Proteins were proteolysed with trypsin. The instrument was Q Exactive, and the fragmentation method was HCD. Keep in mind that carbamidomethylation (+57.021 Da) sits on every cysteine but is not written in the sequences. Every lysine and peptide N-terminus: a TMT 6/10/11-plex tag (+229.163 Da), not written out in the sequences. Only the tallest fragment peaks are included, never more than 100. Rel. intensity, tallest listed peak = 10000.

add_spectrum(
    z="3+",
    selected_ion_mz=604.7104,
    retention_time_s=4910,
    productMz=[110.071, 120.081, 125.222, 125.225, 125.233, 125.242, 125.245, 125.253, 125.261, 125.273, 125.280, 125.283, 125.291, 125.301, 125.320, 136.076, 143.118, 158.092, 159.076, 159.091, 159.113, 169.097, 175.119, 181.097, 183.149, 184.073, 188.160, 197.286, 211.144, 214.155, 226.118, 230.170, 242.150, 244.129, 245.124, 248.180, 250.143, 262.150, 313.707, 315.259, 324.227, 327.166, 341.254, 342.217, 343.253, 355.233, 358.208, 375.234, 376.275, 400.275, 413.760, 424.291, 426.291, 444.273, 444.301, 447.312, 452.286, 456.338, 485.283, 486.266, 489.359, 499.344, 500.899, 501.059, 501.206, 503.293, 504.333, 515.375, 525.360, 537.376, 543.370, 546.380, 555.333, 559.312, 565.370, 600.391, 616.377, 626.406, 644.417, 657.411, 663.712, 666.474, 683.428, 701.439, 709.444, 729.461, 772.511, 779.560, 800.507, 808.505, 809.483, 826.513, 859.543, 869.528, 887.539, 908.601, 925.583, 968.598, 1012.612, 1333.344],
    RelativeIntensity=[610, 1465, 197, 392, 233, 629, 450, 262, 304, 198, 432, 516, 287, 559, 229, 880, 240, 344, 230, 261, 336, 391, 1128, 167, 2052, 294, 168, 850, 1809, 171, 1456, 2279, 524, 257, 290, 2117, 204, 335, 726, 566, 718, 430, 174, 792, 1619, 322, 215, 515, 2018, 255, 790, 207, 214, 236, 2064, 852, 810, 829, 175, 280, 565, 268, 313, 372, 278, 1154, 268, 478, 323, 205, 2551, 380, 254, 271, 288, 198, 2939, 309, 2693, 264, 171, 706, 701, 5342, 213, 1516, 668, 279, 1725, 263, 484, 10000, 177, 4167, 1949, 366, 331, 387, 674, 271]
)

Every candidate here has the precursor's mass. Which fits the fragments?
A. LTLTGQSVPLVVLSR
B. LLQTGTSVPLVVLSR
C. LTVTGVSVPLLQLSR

Choice C (LTVTGVSVPLLQLSR). The number of matched b and y ions is 5 for A, 5 for B and 17 for C.

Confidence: near certain
Interpreted peaks:
y1 +R: 175.12
y2 +S: 262.15
y3 +L: 375.23
y4 +Q: 503.29
y5 +L: 616.38
y6 +L: 729.46
y7 +P: 826.51
y7(2+): 413.76
y8 +V: 925.58
y9 +S: 1012.61
b1 +L: 343.25
b2 +T: 444.30
b3 +V: 543.37
b4 +T: 644.42
b5 +G: 701.44
b6 +V: 800.51
b7 +S: 887.54
y1-NH3: 158.09
y2-NH3: 245.12
y3-NH3: 358.21
y4-H2O: 485.28
y4-NH3: 486.27
y7-H2O: 808.51
y7-NH3: 809.48
b2-H2O: 426.29
b3-H2O: 525.36
b4-H2O: 626.41
b5-H2O: 683.43
b7-H2O: 869.53
b8-H2O: 968.60
a1: 315.26
a3: 515.38
a6: 772.51
a7: 859.54
internal-TG: 159.08
internal-PL-CO: 183.15
internal-PL: 211.14
internal-LQ-CO: 214.16
internal-GVS-H2O: 226.12
internal-LQ: 242.15
internal-GVS: 244.13
internal-PLL: 324.23
internal-LLQ: 355.23
internal-PLLQ: 452.29
internal-PLLQL: 565.37
tag ion: 230.17